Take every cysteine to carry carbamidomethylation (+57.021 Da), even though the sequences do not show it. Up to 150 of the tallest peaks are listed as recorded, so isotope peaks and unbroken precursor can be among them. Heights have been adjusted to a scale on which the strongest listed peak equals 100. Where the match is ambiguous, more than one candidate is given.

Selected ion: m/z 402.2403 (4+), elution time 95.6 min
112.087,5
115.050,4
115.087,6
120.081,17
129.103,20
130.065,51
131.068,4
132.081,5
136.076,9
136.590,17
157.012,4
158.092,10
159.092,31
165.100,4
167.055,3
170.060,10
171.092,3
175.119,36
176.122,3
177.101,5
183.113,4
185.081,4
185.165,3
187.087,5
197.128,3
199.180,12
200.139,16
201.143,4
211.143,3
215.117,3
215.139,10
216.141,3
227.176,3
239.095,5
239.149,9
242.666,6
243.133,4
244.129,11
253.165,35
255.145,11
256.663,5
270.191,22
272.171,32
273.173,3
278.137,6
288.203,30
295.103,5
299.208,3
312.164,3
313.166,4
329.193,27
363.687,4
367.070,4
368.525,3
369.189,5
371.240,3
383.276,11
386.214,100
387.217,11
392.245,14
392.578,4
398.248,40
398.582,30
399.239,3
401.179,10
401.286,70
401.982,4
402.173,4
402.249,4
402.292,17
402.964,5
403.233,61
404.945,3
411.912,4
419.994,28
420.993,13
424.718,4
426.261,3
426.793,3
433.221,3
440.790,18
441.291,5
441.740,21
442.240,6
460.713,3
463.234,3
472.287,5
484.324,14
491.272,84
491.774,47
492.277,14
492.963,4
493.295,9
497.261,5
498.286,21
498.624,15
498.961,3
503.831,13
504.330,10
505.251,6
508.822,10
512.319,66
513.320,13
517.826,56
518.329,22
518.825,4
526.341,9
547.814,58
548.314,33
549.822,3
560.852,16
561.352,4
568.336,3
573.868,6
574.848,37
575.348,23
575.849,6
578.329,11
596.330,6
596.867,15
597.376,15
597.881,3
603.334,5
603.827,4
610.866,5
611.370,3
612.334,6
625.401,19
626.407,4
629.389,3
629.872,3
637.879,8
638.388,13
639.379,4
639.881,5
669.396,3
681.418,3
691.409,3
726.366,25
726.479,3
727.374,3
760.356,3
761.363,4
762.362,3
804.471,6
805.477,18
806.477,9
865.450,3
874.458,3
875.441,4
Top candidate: LRLELVRPGWGGPR
Certainty: near certain
Modifications: none
Molecular formula: C73H120N24O17
Bonds covered: 12 of 13
Organism: Homo sapiens
Measured neutral mass: 1604.932 Da
Residues whose order the peaks leave open: P8-G9
Assigned peaks: 175.119 (y1) | 272.171 (y2) | 136.590 (y2 2+) | 329.193 (y3) | 165.100 (y3 2+) | 386.214 (y4) | 726.366 (y7) | 363.687 (y7 2+) | 441.740 (y8 2+) | 491.272 (y9 2+) | 547.814 (y10 2+) | 612.334 (y11 2+) | 498.286 (y13 3+) | 270.191 (b2) | 383.276 (b3) | 512.319 (b4) | 256.663 (b4 2+) | 625.401 (b5) | 440.790 (b7 2+) | 517.826 (b9 2+) | 610.866 (b10 2+) | 639.379 (b11 2+) | 158.092 (y1-NH3) | 255.145 (y2-NH3) | 312.164 (y3-NH3) | 369.189 (y4-NH3) | 278.137 (y5-NH3 2+) | 865.450 (y8-NH3) | 433.221 (y8-NH3 2+) | 603.334 (y11-H2O 2+) | 603.827 (y11-NH3 2+) | 253.165 (b2-NH3) | 508.822 (b9-H2O 2+) | 484.324 (a4) | 115.050 (int(GG)) | 215.139 (int(LE-CO)) | 243.133 (int(LE)) | 497.261 (int(RPGW)) | 112.087 (Imm-R-NH3) | 159.092 (Imm-W) | 176.122 (y1 isotope) | 216.141 (int(LE-CO) isotope) | 273.173 (y2 isotope) | 387.217 (y4 isotope) | 441.291 (b7 2+ isotope) | 442.240 (y8 2+ isotope) | 491.774 (y9 2+ isotope) | 492.277 (y9 2+ 2nd isotope) | 498.624 (y13 3+ isotope) | 498.961 (y13 3+ 2nd isotope) | 513.320 (b4 isotope) | 518.329 (b9 2+ isotope) | 548.314 (y10 2+ isotope) | 611.370 (b10 2+ isotope) | 626.407 (b5 isotope) | 639.881 (b11 2+ isotope) | 727.374 (y7 isotope)

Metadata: Source organism: Homo sapiens. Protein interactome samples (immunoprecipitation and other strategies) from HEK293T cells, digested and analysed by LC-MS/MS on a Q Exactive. Experimental condition: strain: HEK293T; material: cells. The protease used was trypsin. Ion dissociation was performed by HCD.